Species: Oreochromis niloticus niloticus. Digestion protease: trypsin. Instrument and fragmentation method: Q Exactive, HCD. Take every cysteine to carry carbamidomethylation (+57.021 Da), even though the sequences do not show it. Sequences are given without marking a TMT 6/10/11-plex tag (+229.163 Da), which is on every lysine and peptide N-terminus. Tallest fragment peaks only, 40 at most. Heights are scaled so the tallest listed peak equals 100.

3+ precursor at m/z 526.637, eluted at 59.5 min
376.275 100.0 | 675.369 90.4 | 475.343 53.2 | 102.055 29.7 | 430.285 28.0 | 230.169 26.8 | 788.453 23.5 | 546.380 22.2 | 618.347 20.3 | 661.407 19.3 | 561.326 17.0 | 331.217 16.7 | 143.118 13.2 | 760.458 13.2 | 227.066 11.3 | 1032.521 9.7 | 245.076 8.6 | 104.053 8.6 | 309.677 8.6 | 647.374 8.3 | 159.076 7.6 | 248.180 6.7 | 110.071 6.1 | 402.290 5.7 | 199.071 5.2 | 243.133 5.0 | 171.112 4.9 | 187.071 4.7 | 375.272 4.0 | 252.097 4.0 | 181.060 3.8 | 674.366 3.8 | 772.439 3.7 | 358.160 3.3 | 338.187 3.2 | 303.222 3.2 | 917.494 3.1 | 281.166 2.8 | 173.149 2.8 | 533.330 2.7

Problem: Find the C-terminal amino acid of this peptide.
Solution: The residue is lysine (K).

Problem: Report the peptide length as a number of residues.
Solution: 11 residues long.

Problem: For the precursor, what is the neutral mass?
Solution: Subtract 1.00728 from the m/z and multiply the result by 3: 1576.889 Da.

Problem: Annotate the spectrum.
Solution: 376.275 = y1 +K; 475.343 = y2 +V; 546.380 = y3 +A; 661.407 = y4 +N[Deamidated]; 331.217 = b1 +T; 430.285 = b2 +V; 561.326 = b3 +M; 618.347 = b4 +G; 675.369 = b5 +G; 788.453 = b6 +L; 917.494 = b7 +E; 1032.521 = b8 +N[Deamidated]; 772.439 = y5-H2O; 303.222 = a1; 402.290 = a2; 533.330 = a3; 647.374 = a5; 760.458 = a6; 143.118 = int. GL-CO; 159.076 = int. N[Deamidated]A-CO; 171.112 = int. GL; 187.071 = int. N[Deamidated]A; 227.066 = int. EN[Deamidated]-H2O; 243.133 = int. LE; 245.076 = int. EN[Deamidated]; 358.160 = int. LEN[Deamidated]; 102.055 = imm(E); 104.053 = imm(M); 230.169 = intact tag

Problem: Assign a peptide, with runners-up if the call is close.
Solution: TVMGGLEN[Deamidated]AVK, probability 0.99

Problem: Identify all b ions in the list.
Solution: b1, b2, b3, b4, b5, b6, b7 and b8.

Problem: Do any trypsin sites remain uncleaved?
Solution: Missed cleavages: none.